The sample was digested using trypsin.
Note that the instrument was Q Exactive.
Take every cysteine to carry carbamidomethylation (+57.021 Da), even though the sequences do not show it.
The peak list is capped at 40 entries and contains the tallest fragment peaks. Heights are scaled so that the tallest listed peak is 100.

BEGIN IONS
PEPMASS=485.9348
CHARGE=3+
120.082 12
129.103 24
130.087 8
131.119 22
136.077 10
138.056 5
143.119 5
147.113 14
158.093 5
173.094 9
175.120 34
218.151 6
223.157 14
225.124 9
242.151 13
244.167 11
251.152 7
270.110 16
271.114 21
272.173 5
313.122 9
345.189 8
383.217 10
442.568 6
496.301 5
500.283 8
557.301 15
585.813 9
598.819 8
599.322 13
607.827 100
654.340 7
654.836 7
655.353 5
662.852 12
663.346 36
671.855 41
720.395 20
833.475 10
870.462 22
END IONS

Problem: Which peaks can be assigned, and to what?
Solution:
- 175.120: y1
- 383.217: y3
- 496.301: y4
- 870.462: y7
- 557.301: y9++
- 607.827: y10++
- 671.855: y11++
- 242.151: b2
- 158.093: y1-NH3
- 598.819: y10-H2O++
- 662.852: y11-H2O++
- 663.346: y11-NH3++
- 225.124: b2-NH3
- 345.189: int TSR
- 136.077: Imm-Y

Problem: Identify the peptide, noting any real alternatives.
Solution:
* LQTSRPYNIAHR - confident, 98%

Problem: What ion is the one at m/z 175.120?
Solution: m/z 175.120 is due to y1, that is, the last residue (R), charge 1+.

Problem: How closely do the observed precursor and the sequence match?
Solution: Theory gives m/z 485.9320; the error is then +5.7 ppm.